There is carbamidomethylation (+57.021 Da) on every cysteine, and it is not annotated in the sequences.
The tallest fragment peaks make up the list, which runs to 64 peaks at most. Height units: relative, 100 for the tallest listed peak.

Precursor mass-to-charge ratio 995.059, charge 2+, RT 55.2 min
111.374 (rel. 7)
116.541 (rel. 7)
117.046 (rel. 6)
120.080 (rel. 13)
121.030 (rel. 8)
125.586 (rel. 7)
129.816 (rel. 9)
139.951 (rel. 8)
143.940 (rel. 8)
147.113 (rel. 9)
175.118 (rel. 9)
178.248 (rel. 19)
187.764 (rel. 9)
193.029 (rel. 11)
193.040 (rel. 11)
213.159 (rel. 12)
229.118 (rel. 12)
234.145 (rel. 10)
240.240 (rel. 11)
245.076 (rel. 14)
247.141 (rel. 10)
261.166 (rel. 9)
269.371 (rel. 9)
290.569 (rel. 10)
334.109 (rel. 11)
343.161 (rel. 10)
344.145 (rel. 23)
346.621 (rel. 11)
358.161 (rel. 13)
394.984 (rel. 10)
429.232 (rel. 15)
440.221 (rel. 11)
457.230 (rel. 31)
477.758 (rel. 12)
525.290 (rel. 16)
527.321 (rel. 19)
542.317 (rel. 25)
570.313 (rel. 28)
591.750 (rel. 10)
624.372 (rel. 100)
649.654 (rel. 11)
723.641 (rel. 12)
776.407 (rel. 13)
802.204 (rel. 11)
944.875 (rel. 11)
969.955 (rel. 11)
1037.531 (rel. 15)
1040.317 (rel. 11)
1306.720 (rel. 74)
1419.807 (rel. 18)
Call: LN[Deamidated]EVLLPIIEETPPPSVK
ID confidence: 90%
Molecular formula: C92H153N19O29
Theoretical neutral mass: 1988.1082 Da
Bond coverage: 8 of 17
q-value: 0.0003
Protein: GTPase Der (der, A0A0S3ULG1)
Neutral mass: 1988.103 Da
Ions assigned: 147.113 [y1], 229.118 [b2], 344.145 [internal N[Deamidated]EV], 358.161 [b3], 429.232 [a4], 457.230 [b4], 527.321 [y5], 542.317 [a5], 570.313 [b5], 624.372 [y6], 1306.720 [y12], 1419.807 [y13]

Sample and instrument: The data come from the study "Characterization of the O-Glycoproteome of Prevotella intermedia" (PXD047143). The sample analysed here came from Prevotella intermedia ATCC 25611 = DSM 20706. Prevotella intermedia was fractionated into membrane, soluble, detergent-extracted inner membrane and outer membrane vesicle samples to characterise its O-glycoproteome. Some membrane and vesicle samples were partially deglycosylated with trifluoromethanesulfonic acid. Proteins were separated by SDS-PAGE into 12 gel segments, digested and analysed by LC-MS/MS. Sample conditions: strain: ATCC 25611. The digest was prepared with trypsin. Mass spectrometer used: Orbitrap Fusion Lumos.